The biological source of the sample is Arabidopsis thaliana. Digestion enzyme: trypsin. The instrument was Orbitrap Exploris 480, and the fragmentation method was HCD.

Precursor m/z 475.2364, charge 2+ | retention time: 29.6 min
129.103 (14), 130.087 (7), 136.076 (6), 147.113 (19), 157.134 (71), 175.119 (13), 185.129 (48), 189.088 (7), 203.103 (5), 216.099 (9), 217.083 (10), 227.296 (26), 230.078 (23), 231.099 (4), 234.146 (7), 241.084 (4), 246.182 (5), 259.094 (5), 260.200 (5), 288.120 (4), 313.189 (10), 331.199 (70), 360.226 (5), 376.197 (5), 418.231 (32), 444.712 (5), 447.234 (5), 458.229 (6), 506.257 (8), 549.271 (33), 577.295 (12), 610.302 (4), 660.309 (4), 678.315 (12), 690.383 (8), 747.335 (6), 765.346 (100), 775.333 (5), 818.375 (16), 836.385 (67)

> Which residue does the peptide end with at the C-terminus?
Lysine (K)

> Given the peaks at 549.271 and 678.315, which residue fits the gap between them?
A difference of 129.044 is observed; it matches glutamate (E), residue mass 129.043.

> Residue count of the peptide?
The peptide has 9 residues.

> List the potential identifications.
IASEMSPSK, probability 0.99

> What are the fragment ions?
129.103 y1-H2O+ | 130.087 y1-NH3+ | 147.113 y1+ | 157.134 a2+ | 185.129 b2+ | 189.088 int. SE-CO | 217.083 int. SE | 234.146 y2+ | 288.120 int. ASE | 313.189 y3-H2O+ | 331.199 y3+ | 418.231 y4+ | 549.271 y5+ | 660.309 y6-H2O+ | 678.315 y6+ | 747.335 y7-H2O+ | 765.346 y7+ | 818.375 y8-H2O+ | 836.385 y8+

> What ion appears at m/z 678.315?
You are looking at y6+ at m/z 678.315, which corresponds to the last 6 residues (EMSPSK), charge 1+.

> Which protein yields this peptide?
Ribosomal RNA processing protein 1 homolog (AXX17_At5g20560, A0A178U9N3), residues 393 to 401 (other genes whose proteins hold it: 4).